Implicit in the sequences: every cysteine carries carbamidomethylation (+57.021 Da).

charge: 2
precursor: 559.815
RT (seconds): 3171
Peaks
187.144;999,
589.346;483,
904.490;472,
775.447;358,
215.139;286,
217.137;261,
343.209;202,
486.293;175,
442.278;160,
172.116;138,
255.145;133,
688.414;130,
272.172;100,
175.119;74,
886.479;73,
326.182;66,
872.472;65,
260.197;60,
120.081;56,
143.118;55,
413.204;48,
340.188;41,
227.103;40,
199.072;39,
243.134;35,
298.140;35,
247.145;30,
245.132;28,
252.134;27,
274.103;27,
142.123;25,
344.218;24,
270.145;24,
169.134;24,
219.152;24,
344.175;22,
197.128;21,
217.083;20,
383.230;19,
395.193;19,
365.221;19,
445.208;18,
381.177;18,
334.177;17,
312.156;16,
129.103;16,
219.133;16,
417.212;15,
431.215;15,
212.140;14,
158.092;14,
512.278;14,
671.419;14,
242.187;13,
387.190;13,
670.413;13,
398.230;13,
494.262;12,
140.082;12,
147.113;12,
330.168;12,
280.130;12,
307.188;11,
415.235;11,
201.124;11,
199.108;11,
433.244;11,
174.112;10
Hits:
1. TLESVFVAPR (99%)
Modified residues: none
Theoretical neutral mass: 1117.6132 Da
Intensity explained: 74%
Backbone bonds with an ion: 8 of 9
Protein: Cerebellin-4 (CBLN4, Q9NTU7)
Residues: 107-116
Taxon: Homo sapiens
Precursor neutral mass: 1117.615 Da
Fragment ions:
y1 +R	175.119
y2 +P	272.172
y3 +A	343.209
y4 +V	442.278
y5 +F	589.346
y6 +V	688.414
y7 +S	775.447
y8 +E	904.490
b2 +TL	215.139
b4 +ES	431.215
y1-NH3	158.092
y2-NH3	255.145
y3-NH3	326.182
y8-H2O	886.479
b2-H2O	197.128
b4-H2O	413.204
a2	187.144
int. ES-H2O	199.072
int. ES	217.083
int. VF-CO	219.152
int. LE	243.134
int. VF	247.145
int. LES-H2O	312.156
int. LES	330.168
int. SVF	334.177
int. FVAP	415.235
int. SVFV	433.244
immonium F	120.081

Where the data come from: The sample material stems from Homo sapiens. Ions fragmented via HCD.